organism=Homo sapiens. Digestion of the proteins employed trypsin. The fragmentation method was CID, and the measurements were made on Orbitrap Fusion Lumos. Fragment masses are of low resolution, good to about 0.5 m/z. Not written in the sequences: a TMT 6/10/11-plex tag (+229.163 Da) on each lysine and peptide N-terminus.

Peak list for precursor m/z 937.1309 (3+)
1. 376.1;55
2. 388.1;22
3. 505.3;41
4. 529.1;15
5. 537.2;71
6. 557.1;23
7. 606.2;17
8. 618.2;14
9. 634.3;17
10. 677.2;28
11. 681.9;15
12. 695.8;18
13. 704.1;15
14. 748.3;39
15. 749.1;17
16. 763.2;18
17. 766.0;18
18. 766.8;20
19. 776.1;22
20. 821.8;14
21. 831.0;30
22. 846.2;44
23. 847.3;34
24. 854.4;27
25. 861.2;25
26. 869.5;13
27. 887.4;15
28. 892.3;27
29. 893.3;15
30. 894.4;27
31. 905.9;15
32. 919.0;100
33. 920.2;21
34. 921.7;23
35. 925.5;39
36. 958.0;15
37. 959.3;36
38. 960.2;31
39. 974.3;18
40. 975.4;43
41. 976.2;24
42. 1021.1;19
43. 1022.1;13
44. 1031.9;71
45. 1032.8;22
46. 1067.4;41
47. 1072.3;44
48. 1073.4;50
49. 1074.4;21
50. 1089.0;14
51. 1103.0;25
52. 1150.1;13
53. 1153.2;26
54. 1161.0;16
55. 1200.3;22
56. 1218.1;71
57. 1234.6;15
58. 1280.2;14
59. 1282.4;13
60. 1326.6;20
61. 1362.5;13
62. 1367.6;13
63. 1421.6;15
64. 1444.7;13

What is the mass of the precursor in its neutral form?
Take the m/z, subtract 1.00728, multiply what remains by 3, and you get 2808.371 Da.

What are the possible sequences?
GGNVFAALIQDQSEEEEEEEK
Assignment confidence: very high, 99%

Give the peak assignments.
y1+: 376.1
y2+: 505.3
b4+: 557.1
y3+: 634.3
b5+: 704.1
y10++: 748.3
y4+: 763.2
b13++: 766.0
b7+: 846.2
y12++: 869.5
y5+: 892.3
y5+ M+1: 893.3
y13++: 925.5
b8+ or b16++: 959.3
y6+: 1021.1
y6+ M+1: 1022.1
b9+: 1072.3
b19++: 1153.2

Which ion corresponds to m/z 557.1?
m/z 557.1, ion b4+, the first 4 residues (GGNV), charge 1+.

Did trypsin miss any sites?
None.

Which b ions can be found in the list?
b4, b5, b7, b9, b13 and b19.

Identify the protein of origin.
ATP-binding cassette sub-family F member 1 (ABCF1, Q8NE71), residues 128 to 148.